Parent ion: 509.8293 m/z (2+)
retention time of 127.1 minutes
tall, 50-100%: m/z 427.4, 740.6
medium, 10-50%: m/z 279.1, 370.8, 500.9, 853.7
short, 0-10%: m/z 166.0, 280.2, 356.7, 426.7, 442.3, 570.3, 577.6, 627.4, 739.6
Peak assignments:
- y(1), 166.0
- y(2), 279.1
- b(2), 442.3
- prec-18^2, 500.9
- b(3), 570.3
- b(4), 627.4
- b(5), 740.6
- b(6), 853.7
Peptide matches: {"[TMT6plex]-LVQGILF": "99%"}
Mods: a TMT 6/10/11-plex tag on the N-terminus
Theoretical neutral mass: 1017.6426 Da
Error: +1.5 ppm
Matched intensity: 55%
Bonds covered: 5 of 6
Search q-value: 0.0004
Neutral mass: 1017.644 Da
Cleavage: one end was not made by the enzyme

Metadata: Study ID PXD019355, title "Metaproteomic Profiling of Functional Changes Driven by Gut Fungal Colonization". The biological material was derived from Mus musculus. Conditions of this sample: material: jejunal tissue. enzyme=trypsin. Acquired on Orbitrap Fusion Lumos with CID. Fragment tolerance: 0.5 m/z.